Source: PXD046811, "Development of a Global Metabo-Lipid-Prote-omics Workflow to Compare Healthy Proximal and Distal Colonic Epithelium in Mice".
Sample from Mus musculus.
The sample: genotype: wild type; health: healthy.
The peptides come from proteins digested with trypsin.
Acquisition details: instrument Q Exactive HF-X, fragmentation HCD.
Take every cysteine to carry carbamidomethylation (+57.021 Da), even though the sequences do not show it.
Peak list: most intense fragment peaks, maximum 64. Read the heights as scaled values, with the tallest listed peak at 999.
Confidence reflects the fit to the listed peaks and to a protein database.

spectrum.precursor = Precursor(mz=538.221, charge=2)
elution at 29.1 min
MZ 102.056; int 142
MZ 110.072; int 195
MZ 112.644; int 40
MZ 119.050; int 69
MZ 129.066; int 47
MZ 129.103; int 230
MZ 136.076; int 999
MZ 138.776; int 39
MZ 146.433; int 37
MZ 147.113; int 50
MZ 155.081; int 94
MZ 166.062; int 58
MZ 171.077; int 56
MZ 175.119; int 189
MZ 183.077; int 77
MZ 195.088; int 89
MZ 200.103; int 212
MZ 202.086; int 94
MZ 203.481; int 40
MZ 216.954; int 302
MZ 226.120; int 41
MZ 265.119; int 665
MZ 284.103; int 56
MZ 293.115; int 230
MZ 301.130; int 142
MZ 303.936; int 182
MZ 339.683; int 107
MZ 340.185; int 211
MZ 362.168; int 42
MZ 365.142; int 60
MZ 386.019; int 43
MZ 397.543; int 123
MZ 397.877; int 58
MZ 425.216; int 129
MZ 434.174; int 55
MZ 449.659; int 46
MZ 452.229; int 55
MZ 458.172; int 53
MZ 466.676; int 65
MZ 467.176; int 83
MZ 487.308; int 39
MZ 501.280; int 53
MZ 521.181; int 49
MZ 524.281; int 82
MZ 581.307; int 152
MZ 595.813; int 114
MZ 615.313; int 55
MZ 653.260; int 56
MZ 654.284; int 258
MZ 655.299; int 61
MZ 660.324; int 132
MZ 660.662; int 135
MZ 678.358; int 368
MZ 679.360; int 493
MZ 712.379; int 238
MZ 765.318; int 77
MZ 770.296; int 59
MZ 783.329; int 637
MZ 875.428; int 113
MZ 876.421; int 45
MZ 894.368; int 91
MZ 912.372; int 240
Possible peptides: {"YEEDSYNR": "high"}
Mods: none; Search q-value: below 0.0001; Source protein: Farnesyl pyrophosphate synthase (Fdps, Q920E5); Residues: 317-324; Order taken from the database: D4-S5, Y6-N7
Assigned peaks:
| m/z | ion |
|---|---|
| 102.056 | immonium E |
| 136.076 | immonium Y |
| 175.119 | y1 |
| 265.119 | a2 |
| 293.115 | b2 |
| 452.229 | y3 |
| 654.284 | y5 |
| 765.318 | y6-18 |
| 783.329 | y6 |
| 894.368 | y7-18 |
| 912.372 | y7 |